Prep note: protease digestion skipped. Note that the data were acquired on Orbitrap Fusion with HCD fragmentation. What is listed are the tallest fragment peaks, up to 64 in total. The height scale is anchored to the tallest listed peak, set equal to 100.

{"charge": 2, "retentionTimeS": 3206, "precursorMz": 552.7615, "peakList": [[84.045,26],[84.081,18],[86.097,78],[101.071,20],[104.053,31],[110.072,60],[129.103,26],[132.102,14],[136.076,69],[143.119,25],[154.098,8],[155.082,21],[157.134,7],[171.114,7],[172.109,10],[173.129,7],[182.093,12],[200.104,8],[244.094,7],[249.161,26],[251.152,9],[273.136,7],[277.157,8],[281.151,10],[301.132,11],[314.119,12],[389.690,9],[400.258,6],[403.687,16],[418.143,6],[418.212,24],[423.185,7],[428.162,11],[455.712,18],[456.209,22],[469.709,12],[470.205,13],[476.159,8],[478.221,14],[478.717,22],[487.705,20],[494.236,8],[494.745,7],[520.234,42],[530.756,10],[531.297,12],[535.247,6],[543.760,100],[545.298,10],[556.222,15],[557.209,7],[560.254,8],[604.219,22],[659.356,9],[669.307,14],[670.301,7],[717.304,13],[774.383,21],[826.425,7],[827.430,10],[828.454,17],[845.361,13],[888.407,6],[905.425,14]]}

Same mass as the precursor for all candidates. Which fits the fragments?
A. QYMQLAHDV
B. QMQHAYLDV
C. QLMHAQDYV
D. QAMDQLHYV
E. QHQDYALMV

D fits best.

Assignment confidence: near certain
Fragment ions: precursor-H2O++ (543.760), imm(L/I) (86.097), imm(Y) (136.076), imm(H) (110.072), imm(M) (104.053), imm(Q-NH3) (84.045), y3 (418.212), y6 (774.383), a1 (101.071), b7-H2O++ (403.687), b5-H2O (556.222), b6-H2O (669.307), y7 (905.425), b2-H2O (182.093), y4 (531.297), b3-NH3 (314.119), int HY (301.132), b4-H2O (428.162), a2 (172.109), y2 (281.151), int LH (251.152), y5 (659.356), int DQLH (494.236), b2 (200.104), int HY-CO (273.136), b5-NH3 (557.209), int DQ (244.094), y7-NH3 (888.407)